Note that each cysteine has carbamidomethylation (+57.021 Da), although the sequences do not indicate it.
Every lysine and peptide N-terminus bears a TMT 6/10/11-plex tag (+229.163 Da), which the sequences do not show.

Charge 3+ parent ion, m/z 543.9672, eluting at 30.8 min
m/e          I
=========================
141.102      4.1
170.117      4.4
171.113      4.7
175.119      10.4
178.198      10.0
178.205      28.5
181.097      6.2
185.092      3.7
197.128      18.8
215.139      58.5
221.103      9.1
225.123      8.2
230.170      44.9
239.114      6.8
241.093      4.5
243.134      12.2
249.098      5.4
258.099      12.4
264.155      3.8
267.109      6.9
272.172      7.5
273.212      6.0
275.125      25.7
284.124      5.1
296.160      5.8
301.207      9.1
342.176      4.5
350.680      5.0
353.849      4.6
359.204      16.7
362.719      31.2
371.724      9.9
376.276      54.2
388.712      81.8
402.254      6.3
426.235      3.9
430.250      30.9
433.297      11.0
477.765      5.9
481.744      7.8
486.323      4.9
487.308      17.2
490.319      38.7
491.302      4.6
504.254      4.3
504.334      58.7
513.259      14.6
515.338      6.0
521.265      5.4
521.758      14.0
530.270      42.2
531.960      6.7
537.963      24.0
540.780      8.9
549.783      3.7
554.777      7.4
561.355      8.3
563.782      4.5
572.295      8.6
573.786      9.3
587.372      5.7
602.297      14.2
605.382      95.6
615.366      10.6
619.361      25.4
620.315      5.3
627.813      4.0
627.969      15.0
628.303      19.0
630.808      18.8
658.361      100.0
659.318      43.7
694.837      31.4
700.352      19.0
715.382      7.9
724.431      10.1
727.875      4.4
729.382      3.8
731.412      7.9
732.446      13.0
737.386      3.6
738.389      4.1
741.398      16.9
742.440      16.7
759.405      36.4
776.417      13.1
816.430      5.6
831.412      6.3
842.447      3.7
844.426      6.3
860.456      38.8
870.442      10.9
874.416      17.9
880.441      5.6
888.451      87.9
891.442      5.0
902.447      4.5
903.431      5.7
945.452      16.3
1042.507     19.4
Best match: AELDTEHTQK [0.99]
Mods: only the fixed ones; Error: +1.4 ppm; Explained intensity: 53%; Backbone bonds with an ion: 8 of 9; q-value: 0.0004; Taxon: Mus musculus; Observed mass: 1628.880 Da; Residues the ladder does not order: L3-D4
Explained peaks: 658.361 is b4, 605.382 is y3, 888.451 is b6, 504.334 is y2, 215.139 is internal-EL-CO, 376.276 is y1, 230.170 is tag ion, 860.456 is a6, 759.405 is b5, 362.719 is y4-H2O++, 430.250 is b2, 537.963 is precursor-H2O+++, 487.308 is y2-NH3, 741.398 is b5-H2O, 742.440 is y4, 513.259 is b7++, 243.134 is internal-EL, 870.442 is b6-H2O, 724.431 is y4-H2O, 371.724 is y4++, 301.207 is b1, 221.103 is internal-HT-H2O, 225.123 is internal-EL-H2O, 731.412 is a5, 554.777 is b8-H2O++, 267.109 is internal-EH, 239.114 is internal-HT, 402.254 is a2, 273.212 is a1, 515.338 is a3, 477.765 is y6-H2O++, 587.372 is y3-H2O, 249.098 is internal-EH-H2O, 486.323 is y2-H2O, 563.782 is b8++, 504.254 is b7-H2O++, 627.813 is b9++

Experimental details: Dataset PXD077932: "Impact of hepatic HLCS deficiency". Source species: Mus musculus. Sample details: run type: fraction series; material: liver; genotype: Hlcs floxed; time: 24 h fasted; tmt mix: eGFP-injected control and iCre-injected Hlcs liver knockout; fraction: 20. The sample was digested using trypsin. Spectra were acquired by HCD fragmentation; the instrument was Orbitrap Fusion Lumos.